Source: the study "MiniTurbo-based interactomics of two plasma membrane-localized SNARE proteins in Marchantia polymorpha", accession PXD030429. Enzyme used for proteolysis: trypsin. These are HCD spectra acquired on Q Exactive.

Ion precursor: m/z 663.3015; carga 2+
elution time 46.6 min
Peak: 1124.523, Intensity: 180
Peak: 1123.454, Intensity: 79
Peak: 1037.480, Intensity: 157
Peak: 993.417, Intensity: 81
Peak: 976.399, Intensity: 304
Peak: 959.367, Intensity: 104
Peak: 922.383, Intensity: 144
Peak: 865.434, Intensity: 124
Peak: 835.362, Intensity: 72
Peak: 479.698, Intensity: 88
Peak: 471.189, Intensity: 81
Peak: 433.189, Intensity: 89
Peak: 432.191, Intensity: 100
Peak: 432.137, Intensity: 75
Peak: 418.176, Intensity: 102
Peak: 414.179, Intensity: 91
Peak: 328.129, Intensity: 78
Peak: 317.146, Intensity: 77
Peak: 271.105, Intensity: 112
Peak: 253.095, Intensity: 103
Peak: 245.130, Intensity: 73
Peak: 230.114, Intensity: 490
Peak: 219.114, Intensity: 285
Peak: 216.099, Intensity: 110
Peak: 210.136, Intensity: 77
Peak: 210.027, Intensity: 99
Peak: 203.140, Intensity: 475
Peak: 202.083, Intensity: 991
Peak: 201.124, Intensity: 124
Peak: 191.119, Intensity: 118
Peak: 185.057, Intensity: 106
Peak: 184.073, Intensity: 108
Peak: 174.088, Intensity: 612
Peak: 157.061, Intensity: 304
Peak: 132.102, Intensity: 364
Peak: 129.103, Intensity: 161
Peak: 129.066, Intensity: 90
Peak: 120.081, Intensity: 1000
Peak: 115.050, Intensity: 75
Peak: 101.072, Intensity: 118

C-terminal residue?
L/I (leucine or isoleucine).

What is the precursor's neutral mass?
M = (m/z − 1.00728) × 2 = 1324.588 Da.

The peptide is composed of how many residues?
The peptide is 13 residues long.

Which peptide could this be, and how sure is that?
NSSGDGDKSQFAL, almost certain, 99%

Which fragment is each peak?
| m/z | ion |
|---|---|
| 101.072 | immonium Q |
| 120.081 | immonium F |
| 132.102 | y1 |
| 174.088 | a2 |
| 184.073 | b2-H2O |
| 185.057 | b2-NH3 |
| 191.119 | internal-FA-CO |
| 202.083 | b2 |
| 203.140 | y2 |
| 216.099 | internal-SQ |
| 219.114 | internal-FA |
| 271.105 | b3-H2O |
| 328.129 | b4-H2O |
| 479.698 | b10-H2O 2+ |
| 865.434 | y8 |
| 959.367 | b10-NH3 |
| 976.399 | b10 |
| 1037.480 | y10 |
| 1123.454 | b11 |
| 1124.523 | y11 |

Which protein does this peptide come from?
asparagine--tRNA ligase (AXG93_4530s1270, A0A176VWA0), residues 139 to 151 (not unique: other genes encoding it, 1).

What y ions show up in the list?
y1, y2, y8, y10 and y11.